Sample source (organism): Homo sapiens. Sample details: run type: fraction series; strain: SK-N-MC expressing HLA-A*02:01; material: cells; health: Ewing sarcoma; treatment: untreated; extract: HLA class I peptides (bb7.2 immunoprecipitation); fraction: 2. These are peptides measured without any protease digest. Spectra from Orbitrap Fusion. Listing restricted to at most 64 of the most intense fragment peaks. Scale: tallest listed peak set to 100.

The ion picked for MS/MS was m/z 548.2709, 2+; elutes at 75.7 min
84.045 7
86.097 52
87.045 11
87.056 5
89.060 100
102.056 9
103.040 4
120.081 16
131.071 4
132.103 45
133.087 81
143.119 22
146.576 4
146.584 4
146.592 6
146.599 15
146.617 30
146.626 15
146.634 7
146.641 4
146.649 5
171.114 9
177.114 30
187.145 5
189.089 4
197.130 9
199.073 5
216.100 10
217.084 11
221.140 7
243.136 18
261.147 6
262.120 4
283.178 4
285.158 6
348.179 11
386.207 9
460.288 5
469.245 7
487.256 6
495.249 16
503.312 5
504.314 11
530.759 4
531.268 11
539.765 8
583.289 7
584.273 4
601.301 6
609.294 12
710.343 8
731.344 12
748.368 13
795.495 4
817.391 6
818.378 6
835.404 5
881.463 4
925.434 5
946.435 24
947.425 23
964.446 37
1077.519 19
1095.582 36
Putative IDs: {"GLNTTNFSEL": "confident, 99%"}
Error: +2.6 ppm | Matched intensity: 51% | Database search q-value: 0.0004 | Precursor neutral mass: 1094.527 Da | Stretches of unproven order: G1-L2
Peaks accounted for: 132.10 -> y1, 261.15 -> y2, 348.18 -> y3, 495.25 -> y4, 609.29 -> y5, 710.34 -> y6, 925.43 -> y8, 171.11 -> b2, 285.16 -> b3, 386.21 -> b4, 487.26 -> b5, 601.30 -> b6, 748.37 -> b7, 835.40 -> b8, 964.45 -> b9, 243.14 -> y2-H2O, 469.25 -> b5-H2O, 583.29 -> b6-H2O, 584.27 -> b6-NH3, 731.34 -> b7-NH3, 817.39 -> b8-H2O, 818.38 -> b8-NH3, 946.44 -> b9-H2O, 947.43 -> b9-NH3, 143.12 -> a2, 539.77 -> p-NH3++, 189.09 -> int. SE-CO, 199.07 -> int. SE-H2O, 216.10 -> int. NT, 217.08 -> int. SE, 262.12 -> int. NF, 84.05 -> imm E-H2O, 86.10 -> imm L/I, 87.06 -> imm N, 102.06 -> imm E, 120.08 -> imm F